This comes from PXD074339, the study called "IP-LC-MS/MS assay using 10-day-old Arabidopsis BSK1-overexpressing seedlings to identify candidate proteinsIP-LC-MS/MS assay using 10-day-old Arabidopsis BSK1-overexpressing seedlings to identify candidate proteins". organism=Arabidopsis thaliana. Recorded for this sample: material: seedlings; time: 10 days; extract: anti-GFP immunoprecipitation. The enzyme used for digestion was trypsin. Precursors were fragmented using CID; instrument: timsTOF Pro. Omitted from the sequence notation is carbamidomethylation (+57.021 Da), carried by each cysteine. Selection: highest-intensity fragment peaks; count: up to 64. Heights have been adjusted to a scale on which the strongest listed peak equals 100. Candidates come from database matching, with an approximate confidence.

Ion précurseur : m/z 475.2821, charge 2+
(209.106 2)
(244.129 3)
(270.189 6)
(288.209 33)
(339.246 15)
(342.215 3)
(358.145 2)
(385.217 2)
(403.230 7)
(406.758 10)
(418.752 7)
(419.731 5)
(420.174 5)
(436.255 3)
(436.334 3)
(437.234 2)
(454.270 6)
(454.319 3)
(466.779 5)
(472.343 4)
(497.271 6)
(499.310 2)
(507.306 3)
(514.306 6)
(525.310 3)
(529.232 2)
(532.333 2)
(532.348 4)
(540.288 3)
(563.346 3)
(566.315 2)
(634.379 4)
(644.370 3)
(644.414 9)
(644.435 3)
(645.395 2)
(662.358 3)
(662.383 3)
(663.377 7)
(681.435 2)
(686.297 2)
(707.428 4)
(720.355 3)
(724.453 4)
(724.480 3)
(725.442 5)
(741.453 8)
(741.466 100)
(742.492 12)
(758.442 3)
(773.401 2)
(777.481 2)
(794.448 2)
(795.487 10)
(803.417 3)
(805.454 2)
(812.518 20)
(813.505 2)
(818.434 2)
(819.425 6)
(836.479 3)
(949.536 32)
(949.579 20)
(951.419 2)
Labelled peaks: 288.209: y2+ | 403.230: y3+ | 644.414: y5+ | 741.466: y6+ | 812.518: y7+ | 406.758: y7++ | 209.106: b2+ | 662.358: b6+ | 385.217: y3-H2O+ | 514.306: y4-NH3+ | 724.453: y6-NH3+ | 795.487: y7-NH3+ | 466.779: prec-NH3++ | 454.270: int. PIKD
Top hit: HAPIKDLR (confidence 99%)
PTMs: none | Formula: C42H72N14O11 | Share of listed intensity explained: 48% | Cleavages seen: 5 of 7 | Neutral mass: 948.550 Da | Residues the ladder does not order: I4-K5, L7-R8